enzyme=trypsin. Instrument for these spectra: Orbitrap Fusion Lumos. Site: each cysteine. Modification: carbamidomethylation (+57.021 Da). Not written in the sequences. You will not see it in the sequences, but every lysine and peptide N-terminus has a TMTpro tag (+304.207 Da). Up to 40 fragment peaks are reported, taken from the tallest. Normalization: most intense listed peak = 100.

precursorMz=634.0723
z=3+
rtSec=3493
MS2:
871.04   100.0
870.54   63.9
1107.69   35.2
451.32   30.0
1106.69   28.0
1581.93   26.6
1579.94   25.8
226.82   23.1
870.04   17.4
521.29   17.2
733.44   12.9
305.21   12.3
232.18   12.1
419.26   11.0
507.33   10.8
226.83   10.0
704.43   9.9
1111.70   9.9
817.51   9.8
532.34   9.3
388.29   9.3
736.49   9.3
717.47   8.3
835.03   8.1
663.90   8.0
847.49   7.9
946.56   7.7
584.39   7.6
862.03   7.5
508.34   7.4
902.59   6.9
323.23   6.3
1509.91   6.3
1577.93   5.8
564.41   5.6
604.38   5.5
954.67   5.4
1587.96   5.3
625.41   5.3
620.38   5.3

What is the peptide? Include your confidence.
SELVNVAKK
Confidence: near certain

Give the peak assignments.
451.32 (y1) | 521.29 (b2) | 733.44 (b4) | 305.21 (intact tag) | 847.49 (b5) | 946.56 (b6) | 584.39 (y5(2+)) | 954.67 (y3) | 625.41 (y6-17(2+))

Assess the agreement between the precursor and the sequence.
Expected m/z 634.0731; deviation -1.3 ppm.

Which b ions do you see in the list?
b2, b4, b5 and b6.

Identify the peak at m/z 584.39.
The ion at m/z 584.39 is y5(2+), corresponding to the last 5 residues (NVAKK), charge 2+.